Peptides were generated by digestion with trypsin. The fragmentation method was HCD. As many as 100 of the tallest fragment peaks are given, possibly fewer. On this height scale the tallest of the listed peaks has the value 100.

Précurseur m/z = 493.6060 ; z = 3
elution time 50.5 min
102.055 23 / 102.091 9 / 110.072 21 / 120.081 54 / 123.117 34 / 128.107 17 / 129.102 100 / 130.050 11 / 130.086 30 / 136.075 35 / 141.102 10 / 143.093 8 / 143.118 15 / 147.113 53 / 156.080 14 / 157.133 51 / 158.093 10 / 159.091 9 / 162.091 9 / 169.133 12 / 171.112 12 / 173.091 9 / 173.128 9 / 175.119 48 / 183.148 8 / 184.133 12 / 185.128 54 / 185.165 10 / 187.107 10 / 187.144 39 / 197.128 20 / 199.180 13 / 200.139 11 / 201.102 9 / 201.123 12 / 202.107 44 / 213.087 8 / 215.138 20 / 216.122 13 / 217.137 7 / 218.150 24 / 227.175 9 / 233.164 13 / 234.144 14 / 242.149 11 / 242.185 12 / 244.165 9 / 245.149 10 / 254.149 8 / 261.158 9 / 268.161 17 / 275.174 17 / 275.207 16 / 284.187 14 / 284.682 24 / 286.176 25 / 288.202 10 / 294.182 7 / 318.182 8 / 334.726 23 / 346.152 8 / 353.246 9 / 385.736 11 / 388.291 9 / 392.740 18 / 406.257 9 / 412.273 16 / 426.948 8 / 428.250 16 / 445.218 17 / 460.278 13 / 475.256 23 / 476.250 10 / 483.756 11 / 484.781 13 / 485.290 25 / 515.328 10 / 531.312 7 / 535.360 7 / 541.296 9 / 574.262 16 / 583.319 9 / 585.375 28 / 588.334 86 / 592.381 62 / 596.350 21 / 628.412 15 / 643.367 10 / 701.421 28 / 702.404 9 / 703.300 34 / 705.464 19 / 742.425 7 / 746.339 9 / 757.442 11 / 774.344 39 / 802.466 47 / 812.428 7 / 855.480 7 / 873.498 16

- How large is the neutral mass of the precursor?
  From (m/z − 1.00728) × 3 we get 1477.796 Da.

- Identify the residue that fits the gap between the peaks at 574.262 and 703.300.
  Gap 129.038: glutamate (E), residue mass 129.043.

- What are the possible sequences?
  KGC[Carbamidomethyl]VEEALGFLKK
Conf.: very strong, 99%
Runners-up: none close

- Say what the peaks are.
  * 102.055 = immonium E
* 120.081 = immonium F
* 129.102 = y1-H2O
* 130.086 = y1-NH3
* 147.113 = y1
* 275.207 = y2
* 346.152 = b3
* 388.291 = y3
* 445.218 = b4
* 535.360 = y4
* 574.262 = b5
* 592.381 = y5
* 703.300 = b6
* 705.464 = y6
* 774.344 = b7
Likely also present: LATLGALEAK, charge 2, m/z 493.80; its peaks: b2 185.128, y2 218.150, b3 286.176, y4 460.278, y5 531.312, y6 588.334, y7 701.421, y8 802.466, y9 873.498